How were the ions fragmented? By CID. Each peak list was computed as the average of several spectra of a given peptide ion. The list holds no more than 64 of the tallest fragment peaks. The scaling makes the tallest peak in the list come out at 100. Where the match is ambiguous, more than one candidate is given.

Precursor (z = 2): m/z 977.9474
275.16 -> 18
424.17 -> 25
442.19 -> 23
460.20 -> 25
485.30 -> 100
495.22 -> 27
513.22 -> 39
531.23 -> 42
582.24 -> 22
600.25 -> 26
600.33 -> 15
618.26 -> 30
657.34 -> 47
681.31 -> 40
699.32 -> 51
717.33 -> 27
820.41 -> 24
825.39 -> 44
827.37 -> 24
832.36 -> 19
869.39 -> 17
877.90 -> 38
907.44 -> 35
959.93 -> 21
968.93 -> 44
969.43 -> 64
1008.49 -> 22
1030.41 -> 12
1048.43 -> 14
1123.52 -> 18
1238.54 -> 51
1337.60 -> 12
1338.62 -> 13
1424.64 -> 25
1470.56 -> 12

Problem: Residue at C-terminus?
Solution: Lysine [K].

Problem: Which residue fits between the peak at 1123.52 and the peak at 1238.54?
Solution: A difference of 115.02 is observed; it matches aspartate (D), residue mass 115.03.

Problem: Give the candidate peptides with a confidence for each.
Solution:
* EATGTASVDDTSYGDPIQK [99%]

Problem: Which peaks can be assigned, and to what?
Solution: y2 at 275.16, b5-H2O at 442.19, b5 at 460.20, y4 at 485.30, b6-H2O at 513.22, b6 at 531.23, b7-H2O at 600.25, y5 at 600.33, b7 at 618.26, y6 at 657.34, b8-H2O at 699.32, b8 at 717.33, y7 at 820.41, y16^2+ at 827.37, b9 at 832.36, y17-NH3^2+ at 869.39, y17^2+ at 877.90, y8 at 907.44, precursor-H2O^2+ at 968.93, precursor-NH3^2+ at 969.43, y9 at 1008.49, b11-H2O at 1030.41, b11 at 1048.43, y10 at 1123.52, y11 at 1238.54, y12 at 1337.60, y12 isotope at 1338.62, y13 at 1424.64, b15 at 1470.56

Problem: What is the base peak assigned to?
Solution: m/z 485.30 corresponds to y4, i.e. the last 4 residues (PIQK), charge 1+.

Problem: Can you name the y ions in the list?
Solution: y2, y4, y5, y6, y7, y8, y9, y10, y11, y12, y13, y16 and y17.